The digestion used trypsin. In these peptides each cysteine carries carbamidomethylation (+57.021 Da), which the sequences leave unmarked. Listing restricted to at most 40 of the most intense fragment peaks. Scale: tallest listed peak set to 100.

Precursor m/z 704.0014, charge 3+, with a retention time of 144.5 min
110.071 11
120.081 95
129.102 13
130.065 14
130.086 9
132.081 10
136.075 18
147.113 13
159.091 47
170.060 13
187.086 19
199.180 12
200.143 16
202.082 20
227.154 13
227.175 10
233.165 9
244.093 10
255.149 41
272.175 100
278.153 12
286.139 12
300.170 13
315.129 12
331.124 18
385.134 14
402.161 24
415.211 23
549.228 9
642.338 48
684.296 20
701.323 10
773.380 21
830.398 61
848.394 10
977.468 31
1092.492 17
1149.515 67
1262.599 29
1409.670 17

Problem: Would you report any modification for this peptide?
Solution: No modifications to list.

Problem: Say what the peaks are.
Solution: 147.11 y1, 278.15 y2, 415.21 y3, 642.34 y6, 773.38 y7, 830.40 y8, 977.47 y9, 1092.49 y10, 1149.52 y11, 1262.60 y12, 1409.67 y13, 300.17 b2, 701.32 b6, 848.39 b7, 129.10 y1-H2O, 130.09 y1-NH3, 684.30 b6-NH3, 272.18 a2, 202.08 int(SN), 244.09 int(NE), 286.14 int(LGD), 315.13 int(NEA), 331.12 int(SNE), 402.16 int(SNEA), 110.07 immonium H, 120.08 immonium F, 159.09 immonium W

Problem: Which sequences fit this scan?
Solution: WISNEAFLGDFGMGGLHMK [99%]